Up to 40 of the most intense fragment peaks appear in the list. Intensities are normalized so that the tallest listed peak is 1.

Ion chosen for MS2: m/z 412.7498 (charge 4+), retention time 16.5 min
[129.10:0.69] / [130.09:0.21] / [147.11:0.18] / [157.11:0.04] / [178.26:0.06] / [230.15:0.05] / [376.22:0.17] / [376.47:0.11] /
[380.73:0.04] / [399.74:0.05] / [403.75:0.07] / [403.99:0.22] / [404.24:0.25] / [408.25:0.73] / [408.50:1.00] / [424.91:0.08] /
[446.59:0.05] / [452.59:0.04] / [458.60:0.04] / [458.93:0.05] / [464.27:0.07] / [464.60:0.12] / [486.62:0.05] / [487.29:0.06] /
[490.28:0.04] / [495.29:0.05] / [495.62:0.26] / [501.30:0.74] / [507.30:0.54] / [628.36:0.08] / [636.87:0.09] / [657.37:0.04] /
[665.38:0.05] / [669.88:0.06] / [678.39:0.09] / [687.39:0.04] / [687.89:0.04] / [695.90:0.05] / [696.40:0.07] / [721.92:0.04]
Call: RRWMVRKMKTKK
Certainty: 90%
Calculated mass: 1646.9701 Da
Explained intensity: 70%
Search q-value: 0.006
Order taken from the database: W3-K7, M8-K9
Annotation: {"129.10": "y1-H2O", "130.09": "y1-NH3", "147.11": "y1", "157.11": "b2 2+", "230.15": "KT internal", "408.25": "p-H2O 4+", "408.50": "p-NH3 4+", "424.91": "b9 3+", "458.60": "b10 3+", "458.93": "b10 3+ isotope", "501.30": "b11 3+", "507.30": "b7 2+", "628.36": "b9-NH3 2+", "636.87": "b9 2+", "678.39": "b10-H2O 2+", "687.39": "b10 2+", "687.89": "b10 2+ isotope"}

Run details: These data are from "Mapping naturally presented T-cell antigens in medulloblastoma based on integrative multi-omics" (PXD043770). Sample from Homo sapiens. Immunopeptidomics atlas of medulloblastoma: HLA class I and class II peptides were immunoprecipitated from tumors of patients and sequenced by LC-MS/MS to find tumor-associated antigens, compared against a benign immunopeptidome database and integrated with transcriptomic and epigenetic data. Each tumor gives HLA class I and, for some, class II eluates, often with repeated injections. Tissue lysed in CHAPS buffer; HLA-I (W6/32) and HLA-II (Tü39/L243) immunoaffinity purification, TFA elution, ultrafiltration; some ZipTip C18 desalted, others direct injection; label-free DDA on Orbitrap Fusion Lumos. Sample details: material: brain tumor tissue; clinical group: medulloblastoma; extract: HLA class II immunoprecipitation (Tü39 and L243). Keep in mind that nobody digested this sample with a protease before measuring it. MS/MS on Orbitrap Fusion Lumos, fragmentation by HCD.